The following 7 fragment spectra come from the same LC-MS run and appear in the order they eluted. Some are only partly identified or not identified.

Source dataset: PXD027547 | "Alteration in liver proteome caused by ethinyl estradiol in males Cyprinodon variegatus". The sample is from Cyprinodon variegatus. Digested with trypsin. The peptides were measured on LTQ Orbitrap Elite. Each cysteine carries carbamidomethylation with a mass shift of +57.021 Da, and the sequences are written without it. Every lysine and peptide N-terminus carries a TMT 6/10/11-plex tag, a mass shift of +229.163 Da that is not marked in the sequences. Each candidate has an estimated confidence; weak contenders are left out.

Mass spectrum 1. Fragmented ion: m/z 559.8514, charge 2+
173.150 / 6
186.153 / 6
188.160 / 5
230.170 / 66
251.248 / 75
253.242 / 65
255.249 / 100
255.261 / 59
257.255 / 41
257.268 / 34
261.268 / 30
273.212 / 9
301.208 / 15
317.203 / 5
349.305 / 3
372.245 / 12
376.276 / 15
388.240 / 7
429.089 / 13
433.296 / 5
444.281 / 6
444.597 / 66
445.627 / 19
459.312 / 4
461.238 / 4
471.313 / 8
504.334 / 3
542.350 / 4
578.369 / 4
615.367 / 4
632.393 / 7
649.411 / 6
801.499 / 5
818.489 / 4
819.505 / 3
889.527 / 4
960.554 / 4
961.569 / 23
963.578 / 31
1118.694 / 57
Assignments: cleaved tag = 230.170, a(1) = 273.212, b(1) = 301.208, y(1) = 376.276, b(2) = 388.240, y(2) = 433.296, a(3) = 459.312, y(3) = 504.334, b(5) = 615.367, y(5) = 632.393, y(7) = 818.489, prec = 1118.694
Assignment: ASVGAAGK
Conf.: 90%
Other possibilities: none close
Mods: only the fixed ones
Precursor mass error: +1.9 ppm
Explained intensity: 24%
Bond coverage: 6 of 7
Order taken from the database: G4-A5
Another precursor seems to contribute: AAVATTK, charge 2, m/z 560.36; its peaks: b(2) = 372.245, b(3) = 471.313, b(4) = 542.350, y(3) = 578.369, y(4) = 649.411

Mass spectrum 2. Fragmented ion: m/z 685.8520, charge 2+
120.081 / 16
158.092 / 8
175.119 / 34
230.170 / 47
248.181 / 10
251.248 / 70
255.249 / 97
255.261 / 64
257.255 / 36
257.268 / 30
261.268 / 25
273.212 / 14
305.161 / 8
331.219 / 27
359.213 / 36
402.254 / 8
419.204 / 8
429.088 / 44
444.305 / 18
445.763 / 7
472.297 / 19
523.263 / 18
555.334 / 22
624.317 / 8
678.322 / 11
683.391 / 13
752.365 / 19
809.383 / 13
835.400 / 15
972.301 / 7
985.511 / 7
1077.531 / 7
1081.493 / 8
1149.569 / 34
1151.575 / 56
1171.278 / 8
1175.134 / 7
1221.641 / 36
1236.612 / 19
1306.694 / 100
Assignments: imm. F = 120.081, y(1)-NH3 = 158.092, y(1) = 175.119, cleaved tag = 230.170, y(2)-NH3 = 305.161, a(1) = 331.219, b(1) = 359.213, y(3)-NH3 = 419.204, a(2) = 444.305, b(2) = 472.297, y(4) = 523.263, b(3)-CH4SO = 555.334, y(5) = 624.317, b(4)-CH4SO = 683.391, y(6) = 752.365, b(7)-CH4SO = 985.511
Assignment: ELM[+15.9949]QTSNFR
Conf.: 99%
Other possibilities: none close
Mods: oxidation on M3
Precursor mass error: +2.3 ppm
Explained intensity: 30%
Bond coverage: 6 of 8
Protein match: Glycerol-3-phosphate dehydrogenase [NAD(+)] (A0A3Q2EBD1)
Residues: 180-188
Order taken from the database: S6-F8

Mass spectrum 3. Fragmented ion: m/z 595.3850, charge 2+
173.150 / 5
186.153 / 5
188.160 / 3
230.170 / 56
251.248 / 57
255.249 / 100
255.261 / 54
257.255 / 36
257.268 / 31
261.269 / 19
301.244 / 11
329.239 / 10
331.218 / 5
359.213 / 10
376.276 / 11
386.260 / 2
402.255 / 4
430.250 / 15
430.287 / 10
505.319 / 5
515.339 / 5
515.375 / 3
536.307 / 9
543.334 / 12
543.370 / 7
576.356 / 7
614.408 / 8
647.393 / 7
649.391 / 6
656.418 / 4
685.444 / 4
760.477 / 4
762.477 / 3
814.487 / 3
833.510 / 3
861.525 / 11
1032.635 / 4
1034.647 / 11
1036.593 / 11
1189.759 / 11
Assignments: cleaved tag = 230.170, a(1) = 301.244, b(1) = 329.239, y(1) = 376.276, b(2) = 430.287, y(2) = 505.319, a(3) = 515.375, b(3) = 543.370, y(3) = 576.356, b(4) = 614.408, y(4) = 647.393, b(5) = 685.444, y(5) = 760.477, b(6) = 814.487, y(6) = 861.525, prec = 1189.759
Assignment: VTLAAEK
Conf.: 99%
Other possibilities: none close
Mods: only the fixed ones
Precursor mass error: +5.9 ppm
Explained intensity: 29%
Bond coverage: 6 of 6
Order taken from the database: none

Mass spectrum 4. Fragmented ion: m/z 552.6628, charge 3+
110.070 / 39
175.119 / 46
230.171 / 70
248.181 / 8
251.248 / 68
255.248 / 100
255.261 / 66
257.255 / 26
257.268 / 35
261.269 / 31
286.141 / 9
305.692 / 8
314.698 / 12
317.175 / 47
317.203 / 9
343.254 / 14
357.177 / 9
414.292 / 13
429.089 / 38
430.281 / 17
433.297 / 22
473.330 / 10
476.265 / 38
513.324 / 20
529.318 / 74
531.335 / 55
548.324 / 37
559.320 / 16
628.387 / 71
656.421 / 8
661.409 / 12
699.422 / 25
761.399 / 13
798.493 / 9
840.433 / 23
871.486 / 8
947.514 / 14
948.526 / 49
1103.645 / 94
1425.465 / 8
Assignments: cleaved tag = 230.171, b(1) = 317.203, y(2) = 433.297, b(3)-H2O = 513.324, b(3) = 531.335, y(3) = 548.324, b(4) = 628.387, y(4) = 661.409
Assignment: SLTPPAAGAIDGK
Conf.: 99%
Other possibilities: none close
Mods: only the fixed ones
Precursor mass error: +0.4 ppm
Explained intensity: 23%
Bond coverage: 6 of 12
Protein match: ATPase family AAA domain containing 3A (A0A3Q2EJQ0)
Residues: 576-588
Order taken from the database: L2-T3, P5-A9, G12-K13
Another precursor seems to contribute: ALDVWGSHEALAR, charge 3, m/z 551.97; its peaks: y(1) = 175.119, b(2) = 414.292, y(4) = 430.281, b(3) = 529.318, y(5) = 559.320, y(8) = 840.433, b(6) = 871.486

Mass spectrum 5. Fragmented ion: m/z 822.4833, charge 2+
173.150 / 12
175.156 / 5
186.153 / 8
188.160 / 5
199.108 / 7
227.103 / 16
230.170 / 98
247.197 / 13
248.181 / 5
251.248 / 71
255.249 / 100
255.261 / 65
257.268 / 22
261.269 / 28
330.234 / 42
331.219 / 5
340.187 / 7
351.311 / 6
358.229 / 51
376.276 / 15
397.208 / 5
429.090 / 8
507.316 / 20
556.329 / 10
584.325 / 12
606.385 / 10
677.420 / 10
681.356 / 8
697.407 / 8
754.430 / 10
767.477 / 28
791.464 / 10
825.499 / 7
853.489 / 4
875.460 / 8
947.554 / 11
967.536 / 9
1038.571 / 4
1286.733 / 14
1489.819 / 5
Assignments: cleaved tag = 230.170, a(1) = 330.234, PEL internal = 340.187, b(1) = 358.229, y(1) = 376.276, PELG internal = 397.208, y(2) = 507.316, a(3) = 556.329, b(3) = 584.325, y(3) = 606.385, y(4) = 677.420, b(4) = 697.407, b(5) = 754.430, y(5) = 791.464, y(7) = 947.554, b(7) = 967.536, b(8) = 1038.571, y(10) = 1286.733
Assignment: QPELGVNAVMK
Conf.: 99%
Other possibilities: none close
Mods: only the fixed ones
Precursor mass error: +2.3 ppm
Explained intensity: 44%
Bond coverage: 9 of 10
Order taken from the database: P2-E3

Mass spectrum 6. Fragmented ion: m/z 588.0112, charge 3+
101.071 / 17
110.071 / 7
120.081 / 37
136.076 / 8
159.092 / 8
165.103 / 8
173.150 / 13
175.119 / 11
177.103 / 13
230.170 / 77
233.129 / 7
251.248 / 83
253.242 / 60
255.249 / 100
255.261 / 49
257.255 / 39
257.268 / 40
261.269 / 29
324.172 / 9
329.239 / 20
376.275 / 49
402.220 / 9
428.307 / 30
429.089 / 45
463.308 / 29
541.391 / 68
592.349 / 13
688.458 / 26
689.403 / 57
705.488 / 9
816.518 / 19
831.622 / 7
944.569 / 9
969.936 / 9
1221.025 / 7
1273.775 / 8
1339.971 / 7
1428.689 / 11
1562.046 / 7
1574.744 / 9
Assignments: imm. Q = 101.071, imm. F = 120.081, cleaved tag = 230.170, b(1) = 329.239, y(1) = 376.275, b(2) = 428.307, y(2) = 463.308, b(3) = 541.391, y(3) = 592.349, b(4) = 688.458, y(4) = 689.403, b(5) = 816.518, b(6) = 944.569
Assignment: VVIFQQEPESK
Conf.: 99%
Other possibilities: none close
Mods: only the fixed ones
Precursor mass error: +2.2 ppm
Explained intensity: 42%
Bond coverage: 10 of 10
Protein match: Serine/threonine-protein phosphatase 2A 55 kDa regulatory subunit B (A0A3Q2D9D9)
Residues: 60-70
Order taken from the database: none

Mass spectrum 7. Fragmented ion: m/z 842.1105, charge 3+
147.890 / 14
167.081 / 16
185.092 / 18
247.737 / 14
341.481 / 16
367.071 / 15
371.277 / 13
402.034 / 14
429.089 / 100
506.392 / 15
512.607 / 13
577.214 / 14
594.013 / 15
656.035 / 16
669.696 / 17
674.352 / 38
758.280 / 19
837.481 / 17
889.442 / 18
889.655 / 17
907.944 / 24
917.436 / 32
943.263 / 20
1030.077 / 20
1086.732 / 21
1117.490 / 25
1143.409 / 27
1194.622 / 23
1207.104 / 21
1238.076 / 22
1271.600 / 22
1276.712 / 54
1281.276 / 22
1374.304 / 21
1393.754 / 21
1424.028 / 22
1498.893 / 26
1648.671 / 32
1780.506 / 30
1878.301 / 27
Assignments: b(4) = 674.352, y(7) = 837.481, a(6) = 889.442, b(6) = 917.436, b(8)-H2O = 1117.490, y(12) = 1276.712
Assignment: SLEDNEMSLPSLAAAYTTILR
Conf.: 60%
Other possibilities: another sequence or form [40%]